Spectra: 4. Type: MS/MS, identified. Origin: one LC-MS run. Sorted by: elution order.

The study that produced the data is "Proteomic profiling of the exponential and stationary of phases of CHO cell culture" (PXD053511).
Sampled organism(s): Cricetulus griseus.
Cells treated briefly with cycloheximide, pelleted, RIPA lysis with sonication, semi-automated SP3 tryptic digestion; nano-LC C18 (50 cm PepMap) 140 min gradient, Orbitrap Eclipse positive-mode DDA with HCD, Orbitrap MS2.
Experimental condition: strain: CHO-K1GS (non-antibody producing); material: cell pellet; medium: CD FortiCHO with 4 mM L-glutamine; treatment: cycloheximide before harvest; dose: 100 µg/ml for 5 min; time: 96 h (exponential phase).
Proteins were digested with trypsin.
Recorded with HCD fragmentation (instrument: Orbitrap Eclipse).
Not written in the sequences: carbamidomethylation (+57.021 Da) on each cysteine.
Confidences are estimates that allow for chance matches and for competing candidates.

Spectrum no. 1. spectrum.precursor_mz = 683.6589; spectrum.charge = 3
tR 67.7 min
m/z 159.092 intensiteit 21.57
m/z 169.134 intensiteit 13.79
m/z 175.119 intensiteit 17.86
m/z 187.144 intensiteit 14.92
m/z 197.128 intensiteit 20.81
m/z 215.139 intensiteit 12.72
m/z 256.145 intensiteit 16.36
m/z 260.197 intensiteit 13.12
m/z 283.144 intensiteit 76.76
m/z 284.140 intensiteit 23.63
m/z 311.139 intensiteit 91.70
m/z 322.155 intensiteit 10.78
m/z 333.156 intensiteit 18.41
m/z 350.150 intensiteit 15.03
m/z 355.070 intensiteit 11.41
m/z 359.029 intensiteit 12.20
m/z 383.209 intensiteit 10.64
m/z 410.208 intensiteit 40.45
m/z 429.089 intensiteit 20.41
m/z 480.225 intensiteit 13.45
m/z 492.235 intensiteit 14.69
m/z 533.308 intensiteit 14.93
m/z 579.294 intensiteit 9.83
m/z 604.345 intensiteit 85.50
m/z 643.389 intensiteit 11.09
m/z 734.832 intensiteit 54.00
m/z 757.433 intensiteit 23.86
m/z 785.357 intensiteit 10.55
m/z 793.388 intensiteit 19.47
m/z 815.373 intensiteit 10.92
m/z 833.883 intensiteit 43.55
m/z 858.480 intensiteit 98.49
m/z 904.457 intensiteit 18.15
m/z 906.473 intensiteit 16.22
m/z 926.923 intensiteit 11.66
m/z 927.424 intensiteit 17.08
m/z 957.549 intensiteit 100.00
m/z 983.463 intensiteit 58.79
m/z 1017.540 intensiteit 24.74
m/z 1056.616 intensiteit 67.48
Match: VPWPTPDLCPACHEEIK
Assignment confidence: very strong, 99%
Ions assigned:
m/z 159.092 intensiteit 21.57 "immonium W"
m/z 169.134 intensiteit 13.79 "a2"
m/z 175.119 intensiteit 17.86 "unknown"
m/z 187.144 intensiteit 14.92 "unknown"
m/z 197.128 intensiteit 20.81 "b2"
m/z 215.139 intensiteit 12.72 "unknown"
m/z 256.145 intensiteit 16.36 "unknown"
m/z 260.197 intensiteit 13.12 "y2"
m/z 283.144 intensiteit 76.76 "unknown"
m/z 284.140 intensiteit 23.63 "unknown"
m/z 311.139 intensiteit 91.70 "unknown"
m/z 322.155 intensiteit 10.78 "unknown"
m/z 333.156 intensiteit 18.41 "unknown"
m/z 350.150 intensiteit 15.03 "unknown"
m/z 355.070 intensiteit 11.41 "unknown"
m/z 359.029 intensiteit 12.20 "unknown"
m/z 383.209 intensiteit 10.64 "b3"
m/z 410.208 intensiteit 40.45 "unknown"
m/z 429.089 intensiteit 20.41 "unknown"
m/z 480.225 intensiteit 13.45 "unknown"
m/z 492.235 intensiteit 14.69 "y8^2"
m/z 533.308 intensiteit 14.93 "unknown"
m/z 579.294 intensiteit 9.83 "internal PWPTP"
m/z 604.345 intensiteit 85.50 "unknown"
m/z 643.389 intensiteit 11.09 "unknown"
m/z 734.832 intensiteit 54.00 "y12^2"
m/z 757.433 intensiteit 23.86 "unknown"
m/z 785.357 intensiteit 10.55 "y13^2"
m/z 793.388 intensiteit 19.47 "b7"
m/z 815.373 intensiteit 10.92 "y6"
m/z 833.883 intensiteit 43.55 "y14^2"
m/z 858.480 intensiteit 98.49 "unknown"
m/z 904.457 intensiteit 18.15 "unknown"
m/z 906.473 intensiteit 16.22 "b8"
m/z 926.923 intensiteit 11.66 "y15^2"
m/z 927.424 intensiteit 17.08 "y15^2+i"
m/z 957.549 intensiteit 100.00 "unknown"
m/z 983.463 intensiteit 58.79 "y8"
m/z 1017.540 intensiteit 24.74 "unknown"
m/z 1056.616 intensiteit 67.48 "unknown"

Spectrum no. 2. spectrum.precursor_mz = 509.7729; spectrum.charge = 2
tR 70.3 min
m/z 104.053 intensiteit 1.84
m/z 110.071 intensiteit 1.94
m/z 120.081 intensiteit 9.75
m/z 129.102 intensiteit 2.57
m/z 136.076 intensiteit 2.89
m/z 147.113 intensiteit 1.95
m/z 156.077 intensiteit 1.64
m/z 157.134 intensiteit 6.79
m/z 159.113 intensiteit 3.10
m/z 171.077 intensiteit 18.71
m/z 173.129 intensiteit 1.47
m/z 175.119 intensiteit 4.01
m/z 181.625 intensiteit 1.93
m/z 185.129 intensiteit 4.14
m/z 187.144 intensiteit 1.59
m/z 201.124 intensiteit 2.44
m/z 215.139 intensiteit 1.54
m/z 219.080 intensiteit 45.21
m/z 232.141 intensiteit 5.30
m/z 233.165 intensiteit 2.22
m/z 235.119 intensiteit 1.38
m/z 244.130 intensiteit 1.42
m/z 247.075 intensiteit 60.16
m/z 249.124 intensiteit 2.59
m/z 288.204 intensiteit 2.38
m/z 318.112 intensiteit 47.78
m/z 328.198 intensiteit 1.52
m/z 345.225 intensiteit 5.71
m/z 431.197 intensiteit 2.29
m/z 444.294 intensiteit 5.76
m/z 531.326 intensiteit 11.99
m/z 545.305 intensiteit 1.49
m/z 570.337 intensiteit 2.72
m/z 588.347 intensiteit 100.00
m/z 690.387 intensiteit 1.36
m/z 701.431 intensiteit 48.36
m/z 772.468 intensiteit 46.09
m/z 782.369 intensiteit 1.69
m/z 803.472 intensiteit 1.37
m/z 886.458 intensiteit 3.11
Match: DMALGSVLGR
Assignment confidence: very strong, 99%
Ions assigned:
m/z 104.053 intensiteit 1.84 "immonium M"
m/z 110.071 intensiteit 1.94 "unknown"
m/z 120.081 intensiteit 9.75 "unknown"
m/z 129.102 intensiteit 2.57 "unknown"
m/z 136.076 intensiteit 2.89 "unknown"
m/z 147.113 intensiteit 1.95 "unknown"
m/z 156.077 intensiteit 1.64 "unknown"
m/z 157.134 intensiteit 6.79 "internal AL-CO"
m/z 159.113 intensiteit 3.10 "unknown"
m/z 171.077 intensiteit 18.71 "unknown"
m/z 173.129 intensiteit 1.47 "unknown"
m/z 175.119 intensiteit 4.01 "y1"
m/z 181.625 intensiteit 1.93 "unknown"
m/z 185.129 intensiteit 4.14 "internal AL"
m/z 187.144 intensiteit 1.59 "unknown"
m/z 201.124 intensiteit 2.44 "unknown"
m/z 215.139 intensiteit 1.54 "unknown"
m/z 219.080 intensiteit 45.21 "a2"
m/z 232.141 intensiteit 5.30 "y2"
m/z 233.165 intensiteit 2.22 "unknown"
m/z 235.119 intensiteit 1.38 "unknown"
m/z 244.130 intensiteit 1.42 "internal GSV"
m/z 247.075 intensiteit 60.16 "b2"
m/z 249.124 intensiteit 2.59 "unknown"
m/z 288.204 intensiteit 2.38 "unknown"
m/z 318.112 intensiteit 47.78 "b3"
m/z 328.198 intensiteit 1.52 "y3-NH3"
m/z 345.225 intensiteit 5.71 "y3"
m/z 431.197 intensiteit 2.29 "b4"
m/z 444.294 intensiteit 5.76 "y4"
m/z 531.326 intensiteit 11.99 "y5"
m/z 545.305 intensiteit 1.49 "unknown"
m/z 570.337 intensiteit 2.72 "y6-H2O"
m/z 588.347 intensiteit 100.00 "y6"
m/z 690.387 intensiteit 1.36 "unknown"
m/z 701.431 intensiteit 48.36 "y7"
m/z 772.468 intensiteit 46.09 "y8"
m/z 782.369 intensiteit 1.69 "unknown"
m/z 803.472 intensiteit 1.37 "unknown"
m/z 886.458 intensiteit 3.11 "unknown"

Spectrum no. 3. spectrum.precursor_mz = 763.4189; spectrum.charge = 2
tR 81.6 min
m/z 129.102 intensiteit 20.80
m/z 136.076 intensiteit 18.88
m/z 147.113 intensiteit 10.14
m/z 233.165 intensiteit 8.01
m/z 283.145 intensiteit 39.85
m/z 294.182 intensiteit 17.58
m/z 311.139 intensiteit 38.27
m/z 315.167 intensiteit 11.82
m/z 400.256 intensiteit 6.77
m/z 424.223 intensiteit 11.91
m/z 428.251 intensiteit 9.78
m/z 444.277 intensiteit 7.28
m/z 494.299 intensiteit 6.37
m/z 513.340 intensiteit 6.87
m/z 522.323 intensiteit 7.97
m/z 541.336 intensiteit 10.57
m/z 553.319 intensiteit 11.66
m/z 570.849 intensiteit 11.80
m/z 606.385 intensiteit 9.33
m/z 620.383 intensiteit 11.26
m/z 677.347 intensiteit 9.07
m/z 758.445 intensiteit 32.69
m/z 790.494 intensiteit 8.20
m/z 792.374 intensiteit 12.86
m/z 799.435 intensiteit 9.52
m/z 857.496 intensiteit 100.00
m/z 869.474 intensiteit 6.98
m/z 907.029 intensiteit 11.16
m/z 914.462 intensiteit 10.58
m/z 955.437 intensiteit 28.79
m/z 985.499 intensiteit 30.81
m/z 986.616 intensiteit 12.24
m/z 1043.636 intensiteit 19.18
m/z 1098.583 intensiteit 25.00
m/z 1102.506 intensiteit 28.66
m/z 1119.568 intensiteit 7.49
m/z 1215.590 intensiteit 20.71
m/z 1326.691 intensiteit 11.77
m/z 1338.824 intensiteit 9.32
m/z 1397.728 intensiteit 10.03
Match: KADIIADAAYSIFK
Assignment confidence: very strong, 99%
Ions assigned:
m/z 129.102 intensiteit 20.80 "y1-H2O"
m/z 136.076 intensiteit 18.88 "immonium Y"
m/z 147.113 intensiteit 10.14 "y1"
m/z 233.165 intensiteit 8.01 "unknown"
m/z 283.145 intensiteit 39.85 "unknown"
m/z 294.182 intensiteit 17.58 "y2"
m/z 311.139 intensiteit 38.27 "unknown"
m/z 315.167 intensiteit 11.82 "b3"
m/z 400.256 intensiteit 6.77 "a4"
m/z 424.223 intensiteit 11.91 "unknown"
m/z 428.251 intensiteit 9.78 "b4"
m/z 444.277 intensiteit 7.28 "unknown"
m/z 494.299 intensiteit 6.37 "y4"
m/z 513.340 intensiteit 6.87 "a5"
m/z 522.323 intensiteit 7.97 "unknown"
m/z 541.336 intensiteit 10.57 "b5"
m/z 553.319 intensiteit 11.66 "unknown"
m/z 570.849 intensiteit 11.80 "unknown"
m/z 606.385 intensiteit 9.33 "unknown"
m/z 620.383 intensiteit 11.26 "unknown"
m/z 677.347 intensiteit 9.07 "unknown"
m/z 758.445 intensiteit 32.69 "unknown"
m/z 790.494 intensiteit 8.20 "unknown"
m/z 792.374 intensiteit 12.86 "unknown"
m/z 799.435 intensiteit 9.52 "y7"
m/z 857.496 intensiteit 100.00 "unknown"
m/z 869.474 intensiteit 6.98 "b9"
m/z 907.029 intensiteit 11.16 "unknown"
m/z 914.462 intensiteit 10.58 "y8"
m/z 955.437 intensiteit 28.79 "unknown"
m/z 985.499 intensiteit 30.81 "y9"
m/z 986.616 intensiteit 12.24 "unknown"
m/z 1043.636 intensiteit 19.18 "unknown"
m/z 1098.583 intensiteit 25.00 "y10"
m/z 1102.506 intensiteit 28.66 "unknown"
m/z 1119.568 intensiteit 7.49 "b11"
m/z 1215.590 intensiteit 20.71 "unknown"
m/z 1326.691 intensiteit 11.77 "y12"
m/z 1338.824 intensiteit 9.32 "unknown"
m/z 1397.728 intensiteit 10.03 "y13"

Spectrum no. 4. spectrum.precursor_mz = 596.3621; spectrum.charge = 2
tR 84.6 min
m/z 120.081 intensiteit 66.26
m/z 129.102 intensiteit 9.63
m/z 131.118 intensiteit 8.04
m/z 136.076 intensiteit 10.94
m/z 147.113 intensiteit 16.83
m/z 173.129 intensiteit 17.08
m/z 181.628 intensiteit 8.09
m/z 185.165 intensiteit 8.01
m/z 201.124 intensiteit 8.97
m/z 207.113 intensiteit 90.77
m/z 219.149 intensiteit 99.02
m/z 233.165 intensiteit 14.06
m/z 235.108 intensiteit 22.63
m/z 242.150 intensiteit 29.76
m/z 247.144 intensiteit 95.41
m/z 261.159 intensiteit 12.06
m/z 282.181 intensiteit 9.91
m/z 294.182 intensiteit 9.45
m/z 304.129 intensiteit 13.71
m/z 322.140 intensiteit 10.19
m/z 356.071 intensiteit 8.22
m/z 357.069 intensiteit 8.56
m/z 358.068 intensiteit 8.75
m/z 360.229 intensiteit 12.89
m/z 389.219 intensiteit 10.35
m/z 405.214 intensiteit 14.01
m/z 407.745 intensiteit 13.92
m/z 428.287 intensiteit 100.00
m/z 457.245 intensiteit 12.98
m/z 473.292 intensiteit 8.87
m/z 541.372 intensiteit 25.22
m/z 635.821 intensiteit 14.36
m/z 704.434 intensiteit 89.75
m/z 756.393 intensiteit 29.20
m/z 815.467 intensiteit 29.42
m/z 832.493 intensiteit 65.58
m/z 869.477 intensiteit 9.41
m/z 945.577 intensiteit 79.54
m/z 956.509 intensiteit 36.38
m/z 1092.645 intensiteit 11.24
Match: VFLQYLPAIK
Assignment confidence: very strong, 99%
Ions assigned:
m/z 120.081 intensiteit 66.26 "immonium F"
m/z 129.102 intensiteit 9.63 "y1-H2O"
m/z 131.118 intensiteit 8.04 "unknown"
m/z 136.076 intensiteit 10.94 "immonium Y"
m/z 147.113 intensiteit 16.83 "y1"
m/z 173.129 intensiteit 17.08 "unknown"
m/z 181.628 intensiteit 8.09 "unknown"
m/z 185.165 intensiteit 8.01 "unknown"
m/z 201.124 intensiteit 8.97 "unknown"
m/z 207.113 intensiteit 90.77 "unknown"
m/z 219.149 intensiteit 99.02 "a2"
m/z 233.165 intensiteit 14.06 "internal FL-CO"
m/z 235.108 intensiteit 22.63 "unknown"
m/z 242.150 intensiteit 29.76 "internal LQ"
m/z 247.144 intensiteit 95.41 "b2"
m/z 261.159 intensiteit 12.06 "internal FL"
m/z 282.181 intensiteit 9.91 "internal LPA"
m/z 294.182 intensiteit 9.45 "unknown"
m/z 304.129 intensiteit 13.71 "unknown"
m/z 322.140 intensiteit 10.19 "unknown"
m/z 356.071 intensiteit 8.22 "unknown"
m/z 357.069 intensiteit 8.56 "unknown"
m/z 358.068 intensiteit 8.75 "unknown"
m/z 360.229 intensiteit 12.89 "b3"
m/z 389.219 intensiteit 10.35 "internal FLQ"
m/z 405.214 intensiteit 14.01 "internal LQY"
m/z 407.745 intensiteit 13.92 "unknown"
m/z 428.287 intensiteit 100.00 "y4"
m/z 457.245 intensiteit 12.98 "unknown"
m/z 473.292 intensiteit 8.87 "y8^2"
m/z 541.372 intensiteit 25.22 "y5"
m/z 635.821 intensiteit 14.36 "unknown"
m/z 704.434 intensiteit 89.75 "y6"
m/z 756.393 intensiteit 29.20 "unknown"
m/z 815.467 intensiteit 29.42 "y7-NH3"
m/z 832.493 intensiteit 65.58 "y7"
m/z 869.477 intensiteit 9.41 "unknown"
m/z 945.577 intensiteit 79.54 "y8"
m/z 956.509 intensiteit 36.38 "unknown"
m/z 1092.645 intensiteit 11.24 "y9"
Another precursor seems to contribute: SFSLGEIYFK/2 at m/z 595.81, with 235.11 = b2 | 294.18 = y2 | 322.14 = b3 | 457.25 = y3 | 756.39 = y6 | 869.48 = y7 | 956.51 = y8